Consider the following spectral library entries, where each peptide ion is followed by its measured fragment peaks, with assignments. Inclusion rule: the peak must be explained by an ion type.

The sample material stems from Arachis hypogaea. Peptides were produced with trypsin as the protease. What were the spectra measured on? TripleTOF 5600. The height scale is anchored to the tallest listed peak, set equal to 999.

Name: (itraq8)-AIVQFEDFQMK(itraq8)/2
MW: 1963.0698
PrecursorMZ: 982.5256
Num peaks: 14
305.210 260 whole tag
376.243 999 b1
451.315 412 y1
489.327 577 b2
582.360 145 y2
588.401 342 b3
716.470 197 b4
857.475 170 y4
972.507 122 y5
992.552 146 b6
1107.591 266 b7
1376.692 197 y8
1382.729 115 b9
1496.722 153 b10-17
Estimated probability: 0.99

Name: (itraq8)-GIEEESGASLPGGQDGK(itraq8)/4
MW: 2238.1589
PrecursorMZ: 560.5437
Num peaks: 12
212.103 247 internal PGG
305.211 337 whole tag
340.164 295 internal PGGQ
362.237 999 b1
451.316 942 y1
475.318 920 b2
508.333 648 y2
623.365 426 y3
733.404 735 b4
862.454 224 b5
962.522 588 y7
1006.494 293 b7
Estimated probability: 0.99